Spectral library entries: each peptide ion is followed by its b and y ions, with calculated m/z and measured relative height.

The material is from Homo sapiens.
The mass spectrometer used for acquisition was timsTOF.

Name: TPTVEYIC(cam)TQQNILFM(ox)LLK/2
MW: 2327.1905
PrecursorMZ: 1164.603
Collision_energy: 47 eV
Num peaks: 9
399.2238 27 b4
520.3163 36 y4
691.3297 40 b6
780.4688 60 y6
804.4138 50 b7
1007.5958 100 y8
1065.4922 66 b9
1263.7130 52 y10
1524.7913 44 y12

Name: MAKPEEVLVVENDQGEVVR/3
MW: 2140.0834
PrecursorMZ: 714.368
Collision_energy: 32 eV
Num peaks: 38
274.1874 37 y2
331.1798 30 b3
373.2558 30 y3
393.1967 34 b7++
401.7063 29 y7++
428.2326 19 b4
449.7388 63 b8++
458.7278 33 y8++
499.2730 54 b9++
502.2984 38 y4
523.2491 36 y9++
548.8072 86 b10++
557.2752 15 b5
559.3198 100 y5
572.7833 38 y10++
613.3285 29 b11++
622.3175 58 y11++
670.3500 25 b12++
678.8595 42 y12++
686.3178 42 b6
687.3784 84 y6
727.8634 40 b13++
728.3937 28 y13++
785.3862 74 b7
802.4053 46 y7
820.4034 25 b15++
884.9247 38 b16++
898.4703 69 b8
905.9627 20 y16++
916.4483 92 y8
997.5387 81 b9
1045.4908 60 y9
1096.6071 17 b10
1144.5593 37 y10
1225.6497 9 b11
1243.6277 17 y11
1356.7118 17 y12
1454.7196 13 b13

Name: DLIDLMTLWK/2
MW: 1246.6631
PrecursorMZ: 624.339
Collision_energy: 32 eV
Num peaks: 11
229.1183 64 b2
333.1921 56 y2
342.2024 90 b3
446.2762 68 y3
457.2293 34 b4
547.3239 52 y4
570.3134 36 b5
678.3643 69 y5
791.4484 34 y6
906.4753 100 y7
1019.5594 72 y8

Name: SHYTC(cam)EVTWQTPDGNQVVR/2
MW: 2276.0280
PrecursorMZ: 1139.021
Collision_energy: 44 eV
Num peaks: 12
274.1874 76 y2
489.2092 71 b4
649.2399 88 b5
672.3787 37 y6
778.2825 59 b6
787.4057 71 y7
877.3509 70 b7
884.4584 100 y8
985.5062 38 y9
1164.4779 66 b9
1292.5365 66 b10
1400.6917 37 y12

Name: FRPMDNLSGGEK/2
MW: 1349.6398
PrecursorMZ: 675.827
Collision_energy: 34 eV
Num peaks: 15
276.1554 64 y2
304.1768 72 b2
390.1983 25 y4
477.2303 79 y5
532.2701 53 b4
590.3144 39 y6
647.2970 75 b5
704.3574 51 y7
761.3399 91 b6
874.4240 100 b7
1018.4775 25 b9
1047.4775 46 y10
1075.4989 23 b10
1203.5786 24 y11
1204.5415 30 b11

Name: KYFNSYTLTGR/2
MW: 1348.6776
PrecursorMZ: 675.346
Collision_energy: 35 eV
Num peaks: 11
292.1656 63 b2
439.2340 49 b3
446.2722 22 y4
547.3198 44 y5
553.2769 19 b4
710.3832 29 y6
797.4152 80 y7
904.4199 30 b7
911.4581 57 y8
1058.5265 100 y9
1221.5898 25 y10

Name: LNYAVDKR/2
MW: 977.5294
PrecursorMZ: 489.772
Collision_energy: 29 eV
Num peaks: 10
303.2139 26 y2
391.1976 25 b3
418.2408 42 y3
462.2347 72 b4
517.3093 46 y4
588.3464 100 y5
676.3301 42 b6
751.4097 69 y6
804.4250 49 b7
865.4526 55 y7

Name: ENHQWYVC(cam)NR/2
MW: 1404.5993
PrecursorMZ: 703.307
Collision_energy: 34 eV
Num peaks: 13
289.1619 32 y2
381.1517 23 b3
449.1925 13 y3
509.2103 100 b4
548.2609 21 y4
695.2896 91 b5
711.3243 51 y5
858.3529 33 b6
897.4036 34 y6
957.4213 17 b7
1025.4622 17 y7
1162.5211 27 y8
1231.4949 14 b9

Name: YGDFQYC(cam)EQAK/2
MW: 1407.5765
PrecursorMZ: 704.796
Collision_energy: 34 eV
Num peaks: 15
336.1190 55 b3
346.2085 25 y3
475.2511 31 y4
483.1874 57 b4
611.2460 22 b5
635.2817 40 y5
774.3093 24 b6
798.3451 100 y6
926.4036 78 y7
934.3400 28 b7
1073.4720 23 y8
1188.4990 20 y9
1191.4412 17 b9
1245.5205 34 y10
1262.4783 15 b10

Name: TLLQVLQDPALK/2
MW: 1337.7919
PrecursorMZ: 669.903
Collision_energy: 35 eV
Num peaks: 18
215.1390 15 b2
260.1969 18 y2
328.2231 44 b3
331.2340 14 y3
428.2867 61 y4
456.2816 18 b4
543.3137 36 y5
555.3501 30 b5
668.4341 12 b6
671.3723 57 y6
784.4564 100 y7
796.4927 23 b7
883.5247 78 y8
911.5197 24 b8
1008.5724 9 b9
1011.5833 69 y9
1079.6095 9 b10
1124.6674 11 y10

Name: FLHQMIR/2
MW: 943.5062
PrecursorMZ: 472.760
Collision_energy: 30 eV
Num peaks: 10
261.1598 19 b2
288.2030 19 y2
398.2187 24 b3
419.2435 15 y3
526.2772 28 b4
547.3021 100 y4
657.3177 17 b5
684.3610 62 y5
770.4018 6 b6
797.4451 13 y6

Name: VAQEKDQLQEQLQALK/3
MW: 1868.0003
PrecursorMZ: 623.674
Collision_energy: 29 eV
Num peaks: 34
260.1969 21 y2
299.1714 30 b3
331.2340 30 y3
350.7213 54 y6++
400.2009 35 b7++
415.2425 28 y7++
428.2140 13 b4
459.2926 40 y4
479.2718 45 y8++
520.7722 64 b9++
535.8138 12 y9++
556.3090 29 b5
572.3766 59 y5
585.2935 24 b10++
649.3228 29 b11++
671.3359 26 b6
700.4352 65 y6
705.8648 29 b12++
721.4041 18 y12++
769.8941 36 b13++
785.9254 35 y13++
799.3945 50 b7
805.4127 45 b14++
829.4778 61 y7
849.9547 100 y14++
885.4733 47 y15++
912.4785 24 b8
957.5364 34 y8
1040.5371 20 b9
1070.6205 32 y9
1169.5797 20 b10
1198.6790 11 y10
1297.6383 35 b11
1313.7059 7 y11